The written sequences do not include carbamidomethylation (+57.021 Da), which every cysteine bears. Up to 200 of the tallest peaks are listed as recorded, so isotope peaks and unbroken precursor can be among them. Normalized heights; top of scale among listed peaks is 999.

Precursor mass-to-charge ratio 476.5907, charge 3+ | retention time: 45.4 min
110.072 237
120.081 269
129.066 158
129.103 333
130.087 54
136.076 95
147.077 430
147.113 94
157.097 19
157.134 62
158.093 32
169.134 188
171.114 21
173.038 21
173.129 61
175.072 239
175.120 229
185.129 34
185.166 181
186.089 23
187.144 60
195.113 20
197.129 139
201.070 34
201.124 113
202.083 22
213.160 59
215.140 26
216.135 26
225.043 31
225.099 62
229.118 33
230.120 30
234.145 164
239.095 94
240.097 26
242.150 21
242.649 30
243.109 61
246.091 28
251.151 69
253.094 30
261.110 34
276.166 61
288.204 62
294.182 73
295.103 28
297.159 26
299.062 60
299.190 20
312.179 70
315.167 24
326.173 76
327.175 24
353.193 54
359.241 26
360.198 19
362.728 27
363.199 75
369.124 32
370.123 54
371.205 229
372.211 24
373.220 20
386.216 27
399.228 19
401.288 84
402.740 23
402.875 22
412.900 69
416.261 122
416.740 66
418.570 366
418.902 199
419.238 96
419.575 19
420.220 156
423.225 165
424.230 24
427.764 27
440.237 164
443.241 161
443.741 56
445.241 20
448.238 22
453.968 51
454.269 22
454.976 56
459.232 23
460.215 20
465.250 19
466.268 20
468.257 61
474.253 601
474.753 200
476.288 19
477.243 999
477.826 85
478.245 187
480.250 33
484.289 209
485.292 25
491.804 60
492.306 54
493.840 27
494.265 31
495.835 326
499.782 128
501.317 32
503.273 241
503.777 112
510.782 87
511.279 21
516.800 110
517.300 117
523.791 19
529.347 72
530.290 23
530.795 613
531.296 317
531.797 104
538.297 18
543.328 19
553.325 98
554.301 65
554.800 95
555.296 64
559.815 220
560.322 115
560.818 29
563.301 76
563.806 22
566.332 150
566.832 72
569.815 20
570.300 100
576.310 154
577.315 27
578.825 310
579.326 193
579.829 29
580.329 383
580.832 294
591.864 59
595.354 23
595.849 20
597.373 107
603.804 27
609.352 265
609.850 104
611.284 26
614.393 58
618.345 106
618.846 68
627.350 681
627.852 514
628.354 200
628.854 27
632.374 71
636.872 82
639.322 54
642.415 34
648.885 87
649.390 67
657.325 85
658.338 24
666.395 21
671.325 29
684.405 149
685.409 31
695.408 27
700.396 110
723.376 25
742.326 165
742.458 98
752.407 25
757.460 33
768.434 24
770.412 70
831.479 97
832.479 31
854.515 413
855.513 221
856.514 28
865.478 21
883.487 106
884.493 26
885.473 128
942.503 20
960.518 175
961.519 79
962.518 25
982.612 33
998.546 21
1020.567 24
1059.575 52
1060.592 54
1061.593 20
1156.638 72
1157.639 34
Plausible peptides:
- SSPPVQ(deam)FSLLHSK, probability 99%
Mods: deamidation on Q6
Calculated monoisotopic mass: 1426.7456 Da
Share of listed intensity explained: 33%
Order taken from the database: P4-V5
Peak labels: 627.350 -> y11++, 627.852 -> y11++ 13C, 147.077 -> a2+, 418.570 -> y11+++, 129.103 -> y1-H2O+, 578.825 -> y10++, 120.081 -> immonium F, 175.072 -> b2+, 110.072 -> immonium H, 371.205 -> y3+, 484.289 -> y4+, 628.354 -> y11++ 13C2, 418.902 -> y11+++ 13C, 579.326 -> y10++ 13C, 960.518 -> y8+, 423.225 -> internal PPVQ(deam), 234.145 -> y2+, 684.405 -> y6+, 597.373 -> y5+, 618.345 -> y11-H2O++, 831.479 -> y7+, 419.238 -> y11+++ 13C2, 147.113 -> y1+, 657.325 -> internal PPVQ(deam)FS, 961.519 -> y8+ 13C, 326.173 -> internal PVQ(deam), 294.182 -> internal PPV, 1156.638 -> y10+, 618.846 -> y11-H2O++ 13C, 130.087 -> y1-NH3+, 353.193 -> y3-H2O+, 1157.639 -> y10+ 13C, 832.479 -> y7+ 13C, 685.409 -> y6+ 13C, 242.649 -> y4++, 579.829 -> y10++ 13C2, 628.854 -> y11++ 13C3, 386.216 -> y10+++, 216.135 -> y2-H2O+, 962.518 -> y8+ 13C2, 485.292 -> y4+ 13C, 424.230 -> internal PPVQ(deam) 13C, 372.211 -> y3+ 13C, 327.175 -> internal PVQ(deam) 13C, 666.395 -> y6-H2O+, 299.190 -> y5++, 942.503 -> y8-H2O+, 569.815 -> y10-H2O++, 419.575 -> y11+++ 13C3

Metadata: This one is from Homo sapiens. The peptides come from proteins digested with trypsin. The fragmentation method was HCD.